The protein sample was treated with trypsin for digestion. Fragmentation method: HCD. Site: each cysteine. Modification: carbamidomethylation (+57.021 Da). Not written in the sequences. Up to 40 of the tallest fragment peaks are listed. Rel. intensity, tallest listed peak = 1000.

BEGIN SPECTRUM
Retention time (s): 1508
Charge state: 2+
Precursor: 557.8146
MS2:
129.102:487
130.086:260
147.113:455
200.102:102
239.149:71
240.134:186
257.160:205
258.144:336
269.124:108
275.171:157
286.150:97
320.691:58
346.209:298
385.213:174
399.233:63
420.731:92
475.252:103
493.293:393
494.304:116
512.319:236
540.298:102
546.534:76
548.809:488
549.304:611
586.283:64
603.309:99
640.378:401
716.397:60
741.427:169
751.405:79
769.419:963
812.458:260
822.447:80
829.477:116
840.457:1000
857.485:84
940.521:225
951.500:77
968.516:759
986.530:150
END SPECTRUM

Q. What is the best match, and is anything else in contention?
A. ERLLQEAQK, 99%

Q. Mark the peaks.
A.
m/z 147.11: y(1)
m/z 275.17: y(2)
m/z 346.21: y(3)
m/z 475.25: y(4)
m/z 603.31: y(5)
m/z 716.40: y(6)
m/z 829.48: y(7)
m/z 493.29: y(8)(2+)
m/z 286.15: b(2)
m/z 399.23: b(3)
m/z 512.32: b(4)
m/z 640.38: b(5)
m/z 320.69: b(5)(2+)
m/z 769.42: b(6)
m/z 385.21: b(6)(2+)
m/z 840.46: b(7)
m/z 420.73: b(7)(2+)
m/z 968.52: b(8)
m/z 129.10: y(1)-H2O
m/z 130.09: y(1)-NH3
m/z 257.16: y(2)-H2O
m/z 258.14: y(2)-NH3
m/z 586.28: y(5)-NH3
m/z 812.46: y(7)-NH3
m/z 269.12: b(2)-NH3
m/z 494.30: b(4)-H2O
m/z 751.41: b(6)-H2O
m/z 822.45: b(7)-H2O
m/z 741.43: a(6)
m/z 940.52: a(8)
m/z 548.81: precursor-H2O(2+)
m/z 549.30: precursor-NH3(2+)
m/z 200.10: internal-AQ

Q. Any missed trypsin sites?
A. Yes, 1: after R2.

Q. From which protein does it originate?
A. Chromosome transmission fidelity protein 18 homolog (CHTF18, Q8WVB6), residues 236 to 244.